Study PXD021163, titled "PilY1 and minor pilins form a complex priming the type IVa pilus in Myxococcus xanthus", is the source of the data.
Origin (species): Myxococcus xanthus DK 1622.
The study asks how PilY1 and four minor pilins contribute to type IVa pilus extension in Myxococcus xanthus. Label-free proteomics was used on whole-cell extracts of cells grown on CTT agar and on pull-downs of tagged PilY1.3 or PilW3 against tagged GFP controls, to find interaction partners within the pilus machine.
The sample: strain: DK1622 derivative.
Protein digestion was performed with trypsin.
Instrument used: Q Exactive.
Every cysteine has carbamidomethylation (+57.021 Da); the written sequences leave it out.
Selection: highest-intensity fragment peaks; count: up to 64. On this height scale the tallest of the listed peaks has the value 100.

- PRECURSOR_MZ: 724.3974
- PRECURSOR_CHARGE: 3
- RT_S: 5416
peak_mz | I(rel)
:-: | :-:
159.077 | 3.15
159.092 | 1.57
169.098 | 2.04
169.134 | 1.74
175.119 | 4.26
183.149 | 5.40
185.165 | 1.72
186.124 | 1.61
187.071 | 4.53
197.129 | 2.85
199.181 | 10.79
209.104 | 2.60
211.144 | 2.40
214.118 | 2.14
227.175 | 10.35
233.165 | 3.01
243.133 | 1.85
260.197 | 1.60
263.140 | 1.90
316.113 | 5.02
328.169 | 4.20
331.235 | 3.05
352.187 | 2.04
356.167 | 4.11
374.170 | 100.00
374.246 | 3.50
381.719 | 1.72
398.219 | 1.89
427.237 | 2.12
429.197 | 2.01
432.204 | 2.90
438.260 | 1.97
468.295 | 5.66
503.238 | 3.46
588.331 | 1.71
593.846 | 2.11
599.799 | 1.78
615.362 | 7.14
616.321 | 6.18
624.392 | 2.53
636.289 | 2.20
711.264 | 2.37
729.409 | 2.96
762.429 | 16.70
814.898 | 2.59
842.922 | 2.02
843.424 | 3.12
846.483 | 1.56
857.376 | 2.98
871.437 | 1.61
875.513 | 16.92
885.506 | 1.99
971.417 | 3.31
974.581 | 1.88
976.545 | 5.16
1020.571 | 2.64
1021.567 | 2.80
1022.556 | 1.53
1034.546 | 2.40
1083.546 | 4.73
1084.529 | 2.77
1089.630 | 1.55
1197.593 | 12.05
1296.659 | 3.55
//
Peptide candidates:
* LLFIHGTADDNVLFFHALK (90%)
Formula: C104H155N25O26; Calculated mass: 2170.1575 Da; Precursor mass error: +5.9 ppm; Bonds covered: 12 of 18; Organism: Myxococcus xanthus; Order not shown by the fragments: G6-D10, L18-K19
Annotation: y(7) at 875.51; y(6) at 762.43; b(11) at 1197.59; a(2) at 199.18; b(2) at 227.18; y(5) at 615.36; y(4) at 468.30; b(10) at 1083.55; b(12) at 1296.66; b(3) at 374.25; internal FFHA at 503.24; y(15)++ M+1 at 843.42; y(3) at 331.24; internal FFH at 432.20; b(5) at 624.39; y(15)++ at 842.92; y(7)++ at 438.26; internal FIH at 398.22; y(8) at 974.58; y(6)++ at 381.72; y(2) at 260.20